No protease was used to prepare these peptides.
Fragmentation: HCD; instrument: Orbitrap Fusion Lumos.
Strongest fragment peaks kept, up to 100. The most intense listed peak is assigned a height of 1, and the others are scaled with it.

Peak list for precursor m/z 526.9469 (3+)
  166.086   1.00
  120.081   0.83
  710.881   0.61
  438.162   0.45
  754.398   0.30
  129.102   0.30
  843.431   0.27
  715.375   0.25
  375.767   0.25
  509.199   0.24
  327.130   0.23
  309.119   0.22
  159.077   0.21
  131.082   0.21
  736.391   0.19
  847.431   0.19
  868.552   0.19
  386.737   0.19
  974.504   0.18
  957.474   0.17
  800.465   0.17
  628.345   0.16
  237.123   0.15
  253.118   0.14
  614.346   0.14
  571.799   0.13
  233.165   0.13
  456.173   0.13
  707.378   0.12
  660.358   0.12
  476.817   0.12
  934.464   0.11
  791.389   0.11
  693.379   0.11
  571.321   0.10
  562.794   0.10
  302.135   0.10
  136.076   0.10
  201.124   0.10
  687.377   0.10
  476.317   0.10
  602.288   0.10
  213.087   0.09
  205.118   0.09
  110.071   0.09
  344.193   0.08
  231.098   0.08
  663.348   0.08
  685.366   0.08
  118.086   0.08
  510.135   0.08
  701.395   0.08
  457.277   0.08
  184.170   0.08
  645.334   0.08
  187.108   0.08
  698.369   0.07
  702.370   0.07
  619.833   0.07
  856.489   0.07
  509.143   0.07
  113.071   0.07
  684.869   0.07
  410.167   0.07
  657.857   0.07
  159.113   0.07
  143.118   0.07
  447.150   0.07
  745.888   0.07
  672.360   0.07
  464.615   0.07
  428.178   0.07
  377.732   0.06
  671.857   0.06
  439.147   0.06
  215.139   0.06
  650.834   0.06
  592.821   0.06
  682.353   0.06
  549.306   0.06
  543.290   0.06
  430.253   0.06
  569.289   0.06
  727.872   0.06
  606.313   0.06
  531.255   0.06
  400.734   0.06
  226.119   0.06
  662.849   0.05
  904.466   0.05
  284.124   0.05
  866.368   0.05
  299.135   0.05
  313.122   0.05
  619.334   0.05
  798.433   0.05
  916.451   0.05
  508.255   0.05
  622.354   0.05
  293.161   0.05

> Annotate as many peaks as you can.
166.086: y1 +F
237.123: y2 +A
622.354: y6
736.391: y7 +N
660.358: y12(2+)
710.881: y13(2+) +T
754.398: y14(2+) +S
159.077: b2 +AS
531.255: b5 +TDR
602.288: b6 +A
715.375: b7 +L
843.431: b8 +Q
957.474: b9 +N
543.290: b10(2+) +K
571.799: b11(2+) +G
628.345: b12(2+) +I
671.857: b13(2+) +S
707.378: b14(2+) +A
847.431: y8-NH3
702.370: y13-NH3(2+)
745.888: y14-NH3(2+)
562.794: b11-H2O(2+)
619.334: b12-H2O(2+)
619.833: b12-NH3(2+)
662.849: b13-H2O(2+)
663.348: b13-NH3(2+)
698.369: b14-H2O(2+)
131.082: a2
687.377: a7
201.124: int(IS)
120.081: immonium F
672.360: b13(2+) iso1

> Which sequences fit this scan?
ASTDRALQNKGISAF
Confidence in the match: 0.99

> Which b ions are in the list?
b2, b5, b6, b7, b8, b9, b10, b11, b12, b13 and b14.

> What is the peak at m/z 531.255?
The peak at m/z 531.255 comes from b5, that is, the first 5 residues (ASTDR), charge 1+.